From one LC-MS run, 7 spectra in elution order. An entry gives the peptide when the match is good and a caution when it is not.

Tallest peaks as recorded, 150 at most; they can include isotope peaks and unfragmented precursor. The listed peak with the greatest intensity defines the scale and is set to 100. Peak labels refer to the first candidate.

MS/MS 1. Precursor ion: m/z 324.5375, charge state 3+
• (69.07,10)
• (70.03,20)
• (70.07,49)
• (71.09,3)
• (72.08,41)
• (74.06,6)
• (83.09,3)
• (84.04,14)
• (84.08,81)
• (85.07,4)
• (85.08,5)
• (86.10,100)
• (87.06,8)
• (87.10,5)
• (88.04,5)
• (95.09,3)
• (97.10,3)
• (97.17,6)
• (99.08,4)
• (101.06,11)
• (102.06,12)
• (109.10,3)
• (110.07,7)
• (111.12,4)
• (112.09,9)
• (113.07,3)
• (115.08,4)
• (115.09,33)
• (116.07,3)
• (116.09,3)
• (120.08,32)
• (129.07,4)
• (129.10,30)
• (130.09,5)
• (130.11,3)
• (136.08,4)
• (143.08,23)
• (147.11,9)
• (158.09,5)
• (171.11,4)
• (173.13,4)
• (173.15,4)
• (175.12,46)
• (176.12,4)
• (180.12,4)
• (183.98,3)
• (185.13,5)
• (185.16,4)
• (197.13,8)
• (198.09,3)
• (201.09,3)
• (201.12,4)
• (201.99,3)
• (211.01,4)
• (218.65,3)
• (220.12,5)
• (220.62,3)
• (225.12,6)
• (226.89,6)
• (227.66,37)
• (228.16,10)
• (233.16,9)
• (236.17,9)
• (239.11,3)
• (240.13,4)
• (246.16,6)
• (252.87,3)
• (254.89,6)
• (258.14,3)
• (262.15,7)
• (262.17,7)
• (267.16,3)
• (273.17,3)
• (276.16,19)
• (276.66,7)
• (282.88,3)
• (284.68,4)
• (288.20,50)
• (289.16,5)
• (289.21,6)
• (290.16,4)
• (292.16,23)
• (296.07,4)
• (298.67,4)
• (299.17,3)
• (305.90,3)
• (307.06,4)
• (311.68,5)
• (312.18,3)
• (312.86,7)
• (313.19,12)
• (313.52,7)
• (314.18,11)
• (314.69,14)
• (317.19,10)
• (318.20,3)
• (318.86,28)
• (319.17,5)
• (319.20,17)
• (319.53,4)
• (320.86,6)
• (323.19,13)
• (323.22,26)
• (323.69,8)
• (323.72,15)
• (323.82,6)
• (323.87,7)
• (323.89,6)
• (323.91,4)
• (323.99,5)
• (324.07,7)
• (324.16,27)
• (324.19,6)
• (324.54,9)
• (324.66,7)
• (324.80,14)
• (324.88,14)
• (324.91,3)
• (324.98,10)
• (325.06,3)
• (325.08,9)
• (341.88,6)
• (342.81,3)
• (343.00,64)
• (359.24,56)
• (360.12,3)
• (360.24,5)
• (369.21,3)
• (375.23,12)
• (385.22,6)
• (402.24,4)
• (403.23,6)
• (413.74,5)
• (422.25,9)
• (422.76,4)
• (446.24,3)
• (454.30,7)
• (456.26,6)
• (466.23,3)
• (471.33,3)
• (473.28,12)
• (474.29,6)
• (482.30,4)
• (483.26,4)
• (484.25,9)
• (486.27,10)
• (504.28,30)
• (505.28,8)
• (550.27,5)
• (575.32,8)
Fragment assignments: 175.12 is y1; 288.20 is y2; 359.24 is y3; 180.12 is y3++; 473.28 is y4; 422.25 is y7++; 129.10 is b2++; 158.09 is y1-NH3; 456.26 is y4-NH3; 413.74 is y7-NH3++; 369.21 is b3-NH3; 482.30 is b4-NH3; 298.67 is b5-NH3++; 318.86 is precursor-NH3+++; 324.54 is precursor+++; 299.17 is internal INA; 84.04 is immonium E-H2O; 84.08 is immonium K-NH3; 86.10 is immonium L/I; 87.06 is immonium N; 102.06 is immonium E; 112.09 is immonium R-NH3; 85.08 is immonium K-NH3 M+1; 87.10 is immonium L/I M+1; 176.12 is y1 M+1; 289.21 is y2 M+1; 319.20 is precursor-NH3+++ M+1; 319.53 is precursor-NH3+++ M+2; 360.24 is y3 M+1; 422.76 is y7++ M+1; 474.29 is y4 M+1
Best candidate: KKEINAIR
Certainty: 85%
Elemental formula: C42H78N14O12
Mass error: -1.7 ppm
Order not shown by the fragments: E3-I4

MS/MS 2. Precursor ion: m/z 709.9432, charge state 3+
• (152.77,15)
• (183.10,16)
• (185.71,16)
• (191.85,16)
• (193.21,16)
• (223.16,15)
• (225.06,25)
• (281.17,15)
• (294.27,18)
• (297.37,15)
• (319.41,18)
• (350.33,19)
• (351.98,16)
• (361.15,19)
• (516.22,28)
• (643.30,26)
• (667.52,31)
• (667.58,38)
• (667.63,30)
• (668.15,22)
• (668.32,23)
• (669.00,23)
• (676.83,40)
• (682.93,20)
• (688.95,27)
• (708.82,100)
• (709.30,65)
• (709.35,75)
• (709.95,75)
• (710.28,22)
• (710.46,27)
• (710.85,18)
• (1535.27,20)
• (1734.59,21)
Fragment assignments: -
Best candidate: no confident match

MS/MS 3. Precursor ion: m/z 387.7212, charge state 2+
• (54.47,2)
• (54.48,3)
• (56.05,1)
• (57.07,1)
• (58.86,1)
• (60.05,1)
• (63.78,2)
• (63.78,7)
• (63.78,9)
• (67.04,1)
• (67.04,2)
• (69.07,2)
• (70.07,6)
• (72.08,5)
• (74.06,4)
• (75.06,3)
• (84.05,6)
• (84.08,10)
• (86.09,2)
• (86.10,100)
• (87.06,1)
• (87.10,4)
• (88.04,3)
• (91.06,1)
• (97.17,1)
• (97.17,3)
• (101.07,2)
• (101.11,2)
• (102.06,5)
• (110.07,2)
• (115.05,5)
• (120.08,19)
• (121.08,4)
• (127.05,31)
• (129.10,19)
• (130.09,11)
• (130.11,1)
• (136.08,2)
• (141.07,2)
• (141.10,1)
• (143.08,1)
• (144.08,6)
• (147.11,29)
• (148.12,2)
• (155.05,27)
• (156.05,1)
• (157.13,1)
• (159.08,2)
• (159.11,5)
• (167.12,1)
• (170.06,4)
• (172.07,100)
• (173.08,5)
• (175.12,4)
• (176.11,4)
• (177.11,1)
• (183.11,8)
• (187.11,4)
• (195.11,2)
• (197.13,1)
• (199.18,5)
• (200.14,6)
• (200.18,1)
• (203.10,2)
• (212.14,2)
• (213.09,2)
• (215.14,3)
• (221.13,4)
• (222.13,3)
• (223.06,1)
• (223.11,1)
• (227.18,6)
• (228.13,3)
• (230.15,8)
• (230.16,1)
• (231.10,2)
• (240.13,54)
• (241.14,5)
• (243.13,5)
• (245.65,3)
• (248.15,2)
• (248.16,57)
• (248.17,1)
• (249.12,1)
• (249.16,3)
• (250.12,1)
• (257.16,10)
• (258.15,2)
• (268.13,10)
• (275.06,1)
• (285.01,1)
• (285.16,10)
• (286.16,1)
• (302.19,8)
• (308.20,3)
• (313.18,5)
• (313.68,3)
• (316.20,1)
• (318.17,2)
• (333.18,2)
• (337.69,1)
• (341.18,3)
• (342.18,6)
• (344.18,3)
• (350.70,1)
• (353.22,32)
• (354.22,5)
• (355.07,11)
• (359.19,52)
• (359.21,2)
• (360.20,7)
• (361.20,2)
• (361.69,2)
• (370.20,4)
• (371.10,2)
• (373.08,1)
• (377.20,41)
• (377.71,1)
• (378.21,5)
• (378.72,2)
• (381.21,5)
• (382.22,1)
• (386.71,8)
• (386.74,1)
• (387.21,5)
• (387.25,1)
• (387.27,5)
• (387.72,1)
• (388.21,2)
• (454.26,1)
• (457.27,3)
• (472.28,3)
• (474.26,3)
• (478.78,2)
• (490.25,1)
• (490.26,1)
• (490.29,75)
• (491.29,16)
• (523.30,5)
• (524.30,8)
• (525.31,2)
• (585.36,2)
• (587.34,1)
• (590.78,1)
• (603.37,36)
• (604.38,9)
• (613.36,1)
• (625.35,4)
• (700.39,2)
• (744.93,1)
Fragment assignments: 147.11 is y1; 248.16 is y2; 377.20 is y3; 490.29 is y4; 245.65 is y4++; 603.37 is y5; 302.19 is y5++; 359.21 is y6++; 172.07 is b2; 285.16 is b3; 129.10 is y1-H2O; 130.09 is y1-NH3; 230.15 is y2-H2O; 359.19 is y3-H2O; 472.28 is y4-H2O; 585.36 is y5-H2O; 700.39 is y6-NH3; 350.70 is y6-NH3++; 155.05 is b2-NH3; 268.13 is b3-NH3; 381.21 is b4-NH3; 144.08 is a2; 257.16 is a3; 378.72 is precursor-H2O++; 387.72 is precursor++; 199.18 is internal IL-CO; 200.14 is internal NI-CO; 203.10 is internal ET-CO; 213.09 is internal ET-H2O; 215.14 is internal LE-CO; 227.18 is internal IL; 228.13 is internal NI; 231.10 is internal ET; 243.13 is internal LE; 344.18 is internal LET; 457.27 is internal ILET; 74.06 is immonium T; 84.05 is immonium E-H2O; 84.08 is immonium K-NH3; 86.10 is immonium L/I; 87.06 is immonium N; 101.11 is immonium K; 102.06 is immonium E; 87.10 is immonium L/I M+1; 130.11 is y1-H2O M+1; 148.12 is y1 M+1; 156.05 is b2-NH3 M+1; 173.08 is b2 M+1; 200.18 is internal IL-CO M+1; 249.16 is y2 M+1; 286.16 is b3 M+1; 360.20 is y3-H2O M+1; 361.20 is y3-H2O M+2; 378.21 is y3 M+1; 382.22 is b4-NH3 M+1; 491.29 is y4 M+1; 604.38 is y5 M+1
Best candidate: GNILETK
Certainty: 95%
Elemental formula: C33H59N9O12
Mass error: -0.6 ppm
Order not shown by the fragments: none

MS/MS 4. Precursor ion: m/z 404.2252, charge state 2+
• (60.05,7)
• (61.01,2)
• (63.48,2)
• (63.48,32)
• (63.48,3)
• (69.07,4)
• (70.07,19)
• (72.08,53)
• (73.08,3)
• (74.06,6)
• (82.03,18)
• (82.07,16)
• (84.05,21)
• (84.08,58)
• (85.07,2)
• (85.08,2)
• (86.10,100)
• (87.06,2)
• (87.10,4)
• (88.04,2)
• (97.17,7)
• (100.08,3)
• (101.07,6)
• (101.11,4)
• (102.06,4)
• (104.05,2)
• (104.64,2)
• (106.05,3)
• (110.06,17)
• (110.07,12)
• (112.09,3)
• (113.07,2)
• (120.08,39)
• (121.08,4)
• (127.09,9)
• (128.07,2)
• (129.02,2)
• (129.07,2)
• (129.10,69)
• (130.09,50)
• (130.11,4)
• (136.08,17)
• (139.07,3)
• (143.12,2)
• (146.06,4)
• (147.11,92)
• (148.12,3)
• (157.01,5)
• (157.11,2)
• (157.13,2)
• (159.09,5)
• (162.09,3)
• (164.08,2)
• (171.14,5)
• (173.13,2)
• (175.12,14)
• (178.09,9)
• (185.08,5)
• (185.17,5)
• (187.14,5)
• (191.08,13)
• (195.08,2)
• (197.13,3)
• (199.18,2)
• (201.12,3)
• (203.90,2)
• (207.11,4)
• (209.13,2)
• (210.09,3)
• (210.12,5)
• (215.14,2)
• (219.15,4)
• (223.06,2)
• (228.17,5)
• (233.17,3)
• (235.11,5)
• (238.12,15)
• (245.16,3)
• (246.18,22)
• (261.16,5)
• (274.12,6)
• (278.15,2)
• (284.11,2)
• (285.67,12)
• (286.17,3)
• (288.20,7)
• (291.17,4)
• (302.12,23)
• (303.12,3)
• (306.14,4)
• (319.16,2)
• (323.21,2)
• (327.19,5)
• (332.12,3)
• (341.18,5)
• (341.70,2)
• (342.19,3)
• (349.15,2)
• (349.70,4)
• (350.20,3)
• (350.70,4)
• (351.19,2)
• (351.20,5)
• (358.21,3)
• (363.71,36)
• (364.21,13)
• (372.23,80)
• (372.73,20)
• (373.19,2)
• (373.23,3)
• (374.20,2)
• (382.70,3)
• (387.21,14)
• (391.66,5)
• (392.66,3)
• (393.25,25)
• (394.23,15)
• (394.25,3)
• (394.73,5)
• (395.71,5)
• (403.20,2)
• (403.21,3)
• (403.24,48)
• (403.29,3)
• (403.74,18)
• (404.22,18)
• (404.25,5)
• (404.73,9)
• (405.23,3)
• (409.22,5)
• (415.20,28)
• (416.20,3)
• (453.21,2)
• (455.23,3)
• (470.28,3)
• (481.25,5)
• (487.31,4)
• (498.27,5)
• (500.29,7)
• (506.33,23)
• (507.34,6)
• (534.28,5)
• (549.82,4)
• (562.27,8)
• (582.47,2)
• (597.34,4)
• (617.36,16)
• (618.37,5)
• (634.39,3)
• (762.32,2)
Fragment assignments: -
Best candidate: unassigned

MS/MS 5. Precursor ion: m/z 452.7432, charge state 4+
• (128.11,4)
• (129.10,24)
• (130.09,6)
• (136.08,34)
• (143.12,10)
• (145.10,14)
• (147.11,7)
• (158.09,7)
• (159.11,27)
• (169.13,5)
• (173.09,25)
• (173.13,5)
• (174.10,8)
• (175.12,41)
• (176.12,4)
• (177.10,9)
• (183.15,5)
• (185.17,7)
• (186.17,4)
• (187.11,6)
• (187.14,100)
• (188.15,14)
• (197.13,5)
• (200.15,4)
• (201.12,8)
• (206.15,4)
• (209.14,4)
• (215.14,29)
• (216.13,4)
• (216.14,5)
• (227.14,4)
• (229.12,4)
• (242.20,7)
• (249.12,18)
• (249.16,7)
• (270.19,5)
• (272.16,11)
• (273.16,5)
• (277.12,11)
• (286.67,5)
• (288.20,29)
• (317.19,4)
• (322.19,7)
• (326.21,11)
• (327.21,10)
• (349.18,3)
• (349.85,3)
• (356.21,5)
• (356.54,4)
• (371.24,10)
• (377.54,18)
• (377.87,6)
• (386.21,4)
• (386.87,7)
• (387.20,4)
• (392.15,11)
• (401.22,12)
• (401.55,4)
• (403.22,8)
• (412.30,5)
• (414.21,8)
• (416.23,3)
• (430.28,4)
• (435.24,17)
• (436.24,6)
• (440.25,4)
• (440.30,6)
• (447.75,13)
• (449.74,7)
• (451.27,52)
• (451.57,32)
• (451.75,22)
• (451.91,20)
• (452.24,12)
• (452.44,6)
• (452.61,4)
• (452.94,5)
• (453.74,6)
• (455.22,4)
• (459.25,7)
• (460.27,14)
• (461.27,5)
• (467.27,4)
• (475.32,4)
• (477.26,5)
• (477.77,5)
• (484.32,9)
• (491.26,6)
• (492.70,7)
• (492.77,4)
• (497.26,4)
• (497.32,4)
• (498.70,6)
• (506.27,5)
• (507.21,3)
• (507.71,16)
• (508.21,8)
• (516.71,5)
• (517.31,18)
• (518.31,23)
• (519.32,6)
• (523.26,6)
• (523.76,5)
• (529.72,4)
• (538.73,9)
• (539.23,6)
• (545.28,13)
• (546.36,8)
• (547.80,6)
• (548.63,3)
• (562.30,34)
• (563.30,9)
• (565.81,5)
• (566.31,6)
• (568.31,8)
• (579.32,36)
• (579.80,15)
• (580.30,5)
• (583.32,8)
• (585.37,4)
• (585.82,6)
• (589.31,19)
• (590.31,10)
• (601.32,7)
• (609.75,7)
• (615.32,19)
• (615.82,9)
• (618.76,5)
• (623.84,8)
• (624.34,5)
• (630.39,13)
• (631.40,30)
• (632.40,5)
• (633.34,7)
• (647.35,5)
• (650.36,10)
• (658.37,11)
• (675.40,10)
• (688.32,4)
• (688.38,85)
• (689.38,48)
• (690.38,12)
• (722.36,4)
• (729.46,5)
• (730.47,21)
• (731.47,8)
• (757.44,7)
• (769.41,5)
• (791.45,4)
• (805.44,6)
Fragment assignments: 175.12 is y1; 288.20 is y2; 579.32 is y4; 650.36 is y5; 277.12 is b2; 392.15 is b3; 449.74 is b7++; 523.26 is b8++; 349.18 is b8+++; 579.80 is b9++; 386.87 is b9+++; 615.32 is b10++; 545.28 is b13+++; 158.09 is y1-NH3; 270.19 is y2-H2O; 562.30 is y4-NH3; 633.34 is y5-NH3; 249.12 is a2; 136.08 is immonium Y; 176.12 is y1 M+1; 387.20 is b9+++ M+1; 523.76 is b8++ M+1; 563.30 is y4-NH3 M+1; 580.30 is b9++ M+1; 615.82 is b10++ M+1
Best candidate: FEDKKLHM[Oxidation]LAQYIR
Certainty: 90%
Elemental formula: C82H130N22O22S
Mass error: -0.8 ppm
Order not shown by the fragments: F1-E2, K4-H7, Q11-Y12

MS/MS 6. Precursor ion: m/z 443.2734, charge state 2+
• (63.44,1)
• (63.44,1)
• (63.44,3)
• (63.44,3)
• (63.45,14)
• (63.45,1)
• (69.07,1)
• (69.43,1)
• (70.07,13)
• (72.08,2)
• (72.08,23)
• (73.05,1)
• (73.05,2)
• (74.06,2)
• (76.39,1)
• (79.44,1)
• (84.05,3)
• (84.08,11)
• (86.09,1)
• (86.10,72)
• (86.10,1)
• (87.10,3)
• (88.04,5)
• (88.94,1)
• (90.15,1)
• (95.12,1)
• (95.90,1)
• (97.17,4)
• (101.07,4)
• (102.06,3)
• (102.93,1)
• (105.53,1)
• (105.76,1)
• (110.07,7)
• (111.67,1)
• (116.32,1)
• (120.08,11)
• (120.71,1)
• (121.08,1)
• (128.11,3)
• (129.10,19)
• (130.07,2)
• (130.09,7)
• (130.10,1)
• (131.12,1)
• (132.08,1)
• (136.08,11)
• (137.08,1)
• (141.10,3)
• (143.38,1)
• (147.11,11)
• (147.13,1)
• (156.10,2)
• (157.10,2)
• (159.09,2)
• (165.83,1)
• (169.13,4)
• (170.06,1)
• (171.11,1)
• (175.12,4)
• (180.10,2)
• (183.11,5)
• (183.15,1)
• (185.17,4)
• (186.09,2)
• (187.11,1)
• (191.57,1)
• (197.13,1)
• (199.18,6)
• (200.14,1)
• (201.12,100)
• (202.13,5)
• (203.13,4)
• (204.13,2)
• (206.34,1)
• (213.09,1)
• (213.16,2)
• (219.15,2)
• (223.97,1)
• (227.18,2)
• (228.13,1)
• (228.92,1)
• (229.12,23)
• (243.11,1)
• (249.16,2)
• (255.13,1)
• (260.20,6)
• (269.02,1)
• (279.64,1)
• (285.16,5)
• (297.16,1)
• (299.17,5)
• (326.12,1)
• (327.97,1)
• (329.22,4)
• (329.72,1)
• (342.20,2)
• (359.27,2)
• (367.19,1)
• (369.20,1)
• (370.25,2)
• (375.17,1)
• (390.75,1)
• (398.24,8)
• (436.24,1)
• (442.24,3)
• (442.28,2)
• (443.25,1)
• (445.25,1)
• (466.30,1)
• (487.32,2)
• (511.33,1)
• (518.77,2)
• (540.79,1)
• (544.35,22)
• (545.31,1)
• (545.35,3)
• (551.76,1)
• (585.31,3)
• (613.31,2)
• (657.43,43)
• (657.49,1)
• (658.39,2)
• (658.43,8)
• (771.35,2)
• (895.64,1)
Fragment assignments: 147.11 is y1; 260.20 is y2; 359.27 is y3; 487.32 is y4; 544.35 is y5; 657.43 is y6; 329.22 is y6++; 229.12 is b2; 342.20 is b3; 129.10 is y1-H2O; 130.09 is y1-NH3; 88.04 is a1; 201.12 is a2; 171.11 is internal LG; 185.17 is internal VI-CO; 186.09 is internal GQ; 199.18 is internal IL-CO; 200.14 is internal QV-CO; 213.16 is internal VI; 227.18 is internal IL; 228.13 is internal QV; 285.16 is internal GQV; 299.17 is internal LGQ; 398.24 is internal LGQV; 72.08 is immonium V; 84.05 is immonium Q-NH3; 84.08 is immonium K-NH3; 86.10 is immonium L/I; 101.07 is immonium Q; 87.10 is immonium L/I M+1; 202.13 is a2 M+1; 329.72 is y6++ M+1; 545.35 is y5 M+1; 658.43 is y6 M+1
Best candidate: DILGQVIK
Certainty: 90%
Elemental formula: C40H72N10O12
Mass error: -1.0 ppm
Order not shown by the fragments: D1-I2

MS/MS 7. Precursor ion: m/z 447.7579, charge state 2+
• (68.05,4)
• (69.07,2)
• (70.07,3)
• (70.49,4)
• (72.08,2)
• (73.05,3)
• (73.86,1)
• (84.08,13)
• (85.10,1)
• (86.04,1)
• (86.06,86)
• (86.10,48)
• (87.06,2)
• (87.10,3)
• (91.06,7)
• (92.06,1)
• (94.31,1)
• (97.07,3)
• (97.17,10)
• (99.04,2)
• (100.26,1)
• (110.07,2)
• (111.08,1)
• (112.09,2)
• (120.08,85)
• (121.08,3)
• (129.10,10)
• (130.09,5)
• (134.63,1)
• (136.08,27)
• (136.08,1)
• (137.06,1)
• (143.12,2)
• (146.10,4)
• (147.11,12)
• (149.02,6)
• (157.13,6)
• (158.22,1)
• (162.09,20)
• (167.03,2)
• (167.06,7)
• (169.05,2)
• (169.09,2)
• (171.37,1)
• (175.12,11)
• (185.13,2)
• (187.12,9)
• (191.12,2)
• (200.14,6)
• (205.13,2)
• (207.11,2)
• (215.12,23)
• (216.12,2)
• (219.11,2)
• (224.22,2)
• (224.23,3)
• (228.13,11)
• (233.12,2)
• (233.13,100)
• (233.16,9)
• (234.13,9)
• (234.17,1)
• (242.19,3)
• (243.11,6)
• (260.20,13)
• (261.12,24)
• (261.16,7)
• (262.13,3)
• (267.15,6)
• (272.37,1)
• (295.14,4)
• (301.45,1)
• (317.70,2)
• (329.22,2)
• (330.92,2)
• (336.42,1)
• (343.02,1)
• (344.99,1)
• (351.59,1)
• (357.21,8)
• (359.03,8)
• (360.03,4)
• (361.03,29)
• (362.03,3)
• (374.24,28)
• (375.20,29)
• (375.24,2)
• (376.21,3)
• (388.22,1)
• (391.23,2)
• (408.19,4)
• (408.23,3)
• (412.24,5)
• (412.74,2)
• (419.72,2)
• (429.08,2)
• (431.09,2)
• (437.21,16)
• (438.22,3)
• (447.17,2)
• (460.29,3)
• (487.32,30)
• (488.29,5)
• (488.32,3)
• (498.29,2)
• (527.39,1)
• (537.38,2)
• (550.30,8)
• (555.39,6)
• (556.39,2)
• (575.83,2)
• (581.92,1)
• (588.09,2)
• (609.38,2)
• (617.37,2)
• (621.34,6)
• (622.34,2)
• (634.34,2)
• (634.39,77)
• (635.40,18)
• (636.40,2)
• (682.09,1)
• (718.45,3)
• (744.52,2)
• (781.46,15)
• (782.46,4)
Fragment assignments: 147.11 is y1; 260.20 is y2; 374.24 is y3; 487.32 is y4; 261.16 is b2; 408.19 is b3; 129.10 is y1-H2O; 130.09 is y1-NH3; 242.19 is y2-H2O; 357.21 is y3-NH3; 233.16 is a2; 84.08 is immonium K-NH3; 86.10 is immonium L/I; 120.08 is immonium F; 87.10 is immonium L/I M+1; 121.08 is immonium F M+1; 234.17 is a2 M+1; 375.24 is y3 M+1; 488.32 is y4 M+1
Best candidate: IFM[Oxidation]INLK
Certainty: 65%

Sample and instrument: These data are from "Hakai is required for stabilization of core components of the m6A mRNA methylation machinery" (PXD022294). Biological source: Drosophila melanogaster. Sample conditions: strain: S2R+; material: cells; genotype: control knockdown (lacZ dsRNA). Digested with trypsin. Acquisition details: instrument Q Exactive Plus, fragmentation HCD.